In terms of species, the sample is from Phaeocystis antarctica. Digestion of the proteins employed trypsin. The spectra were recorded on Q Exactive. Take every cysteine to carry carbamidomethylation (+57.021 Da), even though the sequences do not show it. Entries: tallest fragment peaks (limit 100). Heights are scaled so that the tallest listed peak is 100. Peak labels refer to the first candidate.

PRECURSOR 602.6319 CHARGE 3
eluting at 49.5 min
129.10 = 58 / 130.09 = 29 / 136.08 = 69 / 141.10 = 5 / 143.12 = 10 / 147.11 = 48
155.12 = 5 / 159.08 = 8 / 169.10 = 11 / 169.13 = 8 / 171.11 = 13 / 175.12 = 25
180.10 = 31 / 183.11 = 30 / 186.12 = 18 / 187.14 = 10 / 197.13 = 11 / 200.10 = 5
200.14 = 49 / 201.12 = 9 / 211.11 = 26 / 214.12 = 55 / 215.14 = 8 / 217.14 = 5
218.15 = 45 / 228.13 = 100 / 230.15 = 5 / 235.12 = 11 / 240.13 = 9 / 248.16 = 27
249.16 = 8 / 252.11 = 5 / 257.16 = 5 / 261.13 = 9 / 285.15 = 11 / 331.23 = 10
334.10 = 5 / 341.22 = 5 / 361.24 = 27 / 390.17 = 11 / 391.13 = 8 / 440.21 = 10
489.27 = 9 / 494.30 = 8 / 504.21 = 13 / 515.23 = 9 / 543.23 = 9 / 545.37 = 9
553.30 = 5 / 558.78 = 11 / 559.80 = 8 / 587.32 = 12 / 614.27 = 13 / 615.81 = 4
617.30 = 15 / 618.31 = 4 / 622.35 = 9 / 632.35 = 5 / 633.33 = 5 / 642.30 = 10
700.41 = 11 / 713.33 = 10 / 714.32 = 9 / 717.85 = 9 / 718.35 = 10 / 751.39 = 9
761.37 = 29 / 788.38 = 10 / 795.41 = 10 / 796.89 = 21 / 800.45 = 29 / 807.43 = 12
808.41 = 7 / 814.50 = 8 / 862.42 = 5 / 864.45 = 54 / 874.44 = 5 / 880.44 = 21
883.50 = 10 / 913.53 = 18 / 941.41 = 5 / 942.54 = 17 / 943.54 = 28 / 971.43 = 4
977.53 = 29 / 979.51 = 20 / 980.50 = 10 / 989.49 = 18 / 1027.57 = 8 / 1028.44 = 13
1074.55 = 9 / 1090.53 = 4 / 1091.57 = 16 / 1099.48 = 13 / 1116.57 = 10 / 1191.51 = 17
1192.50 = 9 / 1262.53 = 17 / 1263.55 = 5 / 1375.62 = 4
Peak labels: none made
Peptide matches: no reliable match
Precursor neutral mass: 1804.874 Da